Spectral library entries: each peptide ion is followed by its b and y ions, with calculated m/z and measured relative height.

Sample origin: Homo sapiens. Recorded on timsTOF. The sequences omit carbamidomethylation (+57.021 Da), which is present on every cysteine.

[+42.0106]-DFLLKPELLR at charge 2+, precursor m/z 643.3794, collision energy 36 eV
<pre>
305.11 80 b2
401.29 12 y3
418.20 35 b3
530.33 26 y4
531.28 25 b4
627.38 100 y5
755.48 34 y6
756.43 13 b6
868.56 40 y7
981.65 9 y8
</pre>

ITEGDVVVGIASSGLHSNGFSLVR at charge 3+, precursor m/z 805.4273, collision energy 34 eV
<pre>
215.14 67 b2
344.18 49 b3
401.20 56 b4
516.23 61 b5
593.82 42 y11 2+
615.30 43 b6
621.37 22 y5
637.34 32 y12 2+
680.85 71 y13 2+
714.37 74 b7
716.37 55 y14 2+
768.41 89 b16 2+
772.91 63 y15 2+
792.44 21 y7
801.42 65 y16 2+
813.44 46 b8
850.96 100 y17 2+
870.46 34 b9
879.47 36 y8
900.49 42 y18 2+
950.03 24 y19 2+
983.54 17 b10
1007.54 55 y20 2+
1016.53 29 y9
1036.05 46 y21 2+
1100.57 81 y22 2+
1141.61 33 b12
1151.10 63 y23 2+
1273.66 21 y12
1360.70 32 y13
</pre>

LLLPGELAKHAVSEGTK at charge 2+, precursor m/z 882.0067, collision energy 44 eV
<pre>
227.18 46 b2
340.26 100 b3
437.31 38 b4
521.26 52 y5
828.42 34 y8
935.59 72 b9
956.52 15 y9
1027.55 19 y10
1143.69 17 b11
1242.76 39 b12
1326.70 16 y13
1423.75 42 y14
</pre>

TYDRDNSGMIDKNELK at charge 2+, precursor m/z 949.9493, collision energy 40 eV
<pre>
147.11 16 y1
389.24 68 y3
503.28 66 y4
631.38 100 y5
651.27 44 b5
765.32 44 b6
859.49 33 y7
1153.49 25 b10
1268.52 48 b11
1396.62 57 b12
</pre>

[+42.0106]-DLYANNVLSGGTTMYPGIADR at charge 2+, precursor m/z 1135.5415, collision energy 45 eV
<pre>
628.34 22 y6
791.40 61 y7
922.45 37 y8
1023.49 62 y9
1089.52 15 b10
1124.54 12 y10
1146.54 100 b11
1181.56 19 y11
1238.58 12 y12
1325.62 43 y13
1438.70 13 y14
1537.77 19 y15
</pre>

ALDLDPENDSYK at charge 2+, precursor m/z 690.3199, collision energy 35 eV
<pre>
300.16 96 b3
397.21 25 y3
413.24 40 b4
512.24 47 y4
528.27 31 b5
625.32 48 b6
626.28 53 y5
755.32 14 y6
852.37 100 y7
967.40 79 y8
983.43 22 b9
1080.48 23 y9
1195.51 33 y10
</pre>

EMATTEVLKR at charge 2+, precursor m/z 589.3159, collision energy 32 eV
<pre>
332.13 40 b3
416.30 100 y3
515.37 22 y4
644.41 29 y5
745.46 70 y6
846.50 42 y7
917.54 72 y8
1048.58 44 y9
</pre>